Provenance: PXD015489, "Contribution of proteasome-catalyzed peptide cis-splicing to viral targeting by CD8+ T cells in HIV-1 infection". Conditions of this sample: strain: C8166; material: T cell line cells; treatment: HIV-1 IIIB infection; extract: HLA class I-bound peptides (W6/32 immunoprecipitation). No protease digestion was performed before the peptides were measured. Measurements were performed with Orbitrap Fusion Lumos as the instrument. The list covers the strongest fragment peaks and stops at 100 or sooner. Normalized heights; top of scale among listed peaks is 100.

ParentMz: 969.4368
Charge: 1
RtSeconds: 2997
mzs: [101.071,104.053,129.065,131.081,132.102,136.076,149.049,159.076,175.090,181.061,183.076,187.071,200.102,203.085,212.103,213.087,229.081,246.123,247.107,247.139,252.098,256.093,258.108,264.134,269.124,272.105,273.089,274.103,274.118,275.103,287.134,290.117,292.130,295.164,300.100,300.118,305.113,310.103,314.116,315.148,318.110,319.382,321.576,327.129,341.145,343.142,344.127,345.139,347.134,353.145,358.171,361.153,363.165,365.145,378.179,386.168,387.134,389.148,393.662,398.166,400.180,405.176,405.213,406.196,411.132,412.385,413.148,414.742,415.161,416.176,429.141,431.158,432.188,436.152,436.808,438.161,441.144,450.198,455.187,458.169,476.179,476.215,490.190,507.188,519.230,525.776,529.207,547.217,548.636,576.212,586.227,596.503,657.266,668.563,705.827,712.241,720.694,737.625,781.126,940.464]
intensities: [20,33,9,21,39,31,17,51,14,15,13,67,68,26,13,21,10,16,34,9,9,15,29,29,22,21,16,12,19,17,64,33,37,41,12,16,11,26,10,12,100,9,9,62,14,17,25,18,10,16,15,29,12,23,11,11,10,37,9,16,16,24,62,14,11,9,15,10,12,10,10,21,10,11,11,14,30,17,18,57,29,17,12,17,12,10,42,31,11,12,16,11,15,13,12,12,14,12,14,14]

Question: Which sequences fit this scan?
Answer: GEMASAQYI
Certainty: near certain

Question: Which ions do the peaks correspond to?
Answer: 101.071 = immonium Q; 104.053 = immonium M; 132.102 = y1; 136.076 = immonium Y; 159.076 = a2; 187.071 = b2; 269.124 = internal SAQ-H2O; 287.134 = internal SAQ; 290.117 = a3; 295.164 = y2; 318.110 = b3; 358.171 = internal ASAQ; 361.153 = a4; 363.165 = internal AQY; 389.148 = b4; 405.213 = y3-H2O; 450.198 = internal SAQY; 458.169 = b5-H2O; 476.179 = b5; 529.207 = b6-H2O; 547.217 = b6; 657.266 = b7-H2O

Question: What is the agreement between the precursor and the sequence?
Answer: The theoretical m/z is 969.4346, which gives an error of +2.3 ppm.

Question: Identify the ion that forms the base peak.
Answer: m/z 318.110 = b3; the first 3 residues (GEM), charge 1+.

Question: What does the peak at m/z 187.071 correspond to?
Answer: You are looking at b2 at m/z 187.071, which corresponds to the first 2 residues (GE), charge 1+.

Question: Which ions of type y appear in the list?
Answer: y1 and y2.